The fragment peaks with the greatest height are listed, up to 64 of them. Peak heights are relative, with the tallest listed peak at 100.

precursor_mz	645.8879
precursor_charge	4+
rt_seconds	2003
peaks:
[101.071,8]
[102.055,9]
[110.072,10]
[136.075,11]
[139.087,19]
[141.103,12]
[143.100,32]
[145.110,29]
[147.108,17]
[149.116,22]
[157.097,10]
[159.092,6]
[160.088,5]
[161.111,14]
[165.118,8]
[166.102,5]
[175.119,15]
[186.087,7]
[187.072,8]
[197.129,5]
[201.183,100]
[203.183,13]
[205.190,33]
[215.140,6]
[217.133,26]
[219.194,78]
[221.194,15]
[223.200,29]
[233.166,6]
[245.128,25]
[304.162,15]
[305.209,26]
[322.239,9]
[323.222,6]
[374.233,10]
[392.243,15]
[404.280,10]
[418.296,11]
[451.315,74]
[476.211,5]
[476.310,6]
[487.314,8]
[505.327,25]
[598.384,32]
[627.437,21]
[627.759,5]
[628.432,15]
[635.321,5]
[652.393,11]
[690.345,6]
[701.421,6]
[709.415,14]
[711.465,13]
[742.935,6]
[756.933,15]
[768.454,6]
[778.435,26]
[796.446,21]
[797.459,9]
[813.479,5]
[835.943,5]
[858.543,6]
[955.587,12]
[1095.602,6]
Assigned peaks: 451.315: y1 | 598.384: y2 | 711.465: y3 | 858.543: y4 | 955.587: y5 | 404.280: b1 | 476.310: b3++ | 756.933: b8++ | 813.479: b9++ | 101.071: Q immonium | 305.209: cleaved tag
Match: (itraq8)-VK(itraq8)DTFQGQLPFLFK(itraq8) - almost certain
Modifications: an iTRAQ 8-plex tag on the N-terminus, an iTRAQ 8-plex tag on K2 and an iTRAQ 8-plex tag on K14 | Formula: C102[13C]21H194N27[15N]3O29 | Error: -0.7 ppm | Matched intensity: 20% | Protein: Mannose-6-phosphate isomerase (A0A3Q1H414) | Measured neutral mass: 2579.522 Da | Order not fixed by the main ion series: K2-D3, T4-Q8

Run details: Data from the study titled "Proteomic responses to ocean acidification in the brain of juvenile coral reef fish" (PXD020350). Sample origin: Acanthochromis polyacanthus. Sample details: material: whole brain; time: juvenile, 5 weeks old; extract: protein, tryptic peptides, SCX fractionated; mixed channels: control and elevated CO2 (short-term, long-term, inter-generational) for sensitive and tolerant parental phenotypes. The protein sample was treated with trypsin for digestion. Mass spectrometer used: Q Exactive HF.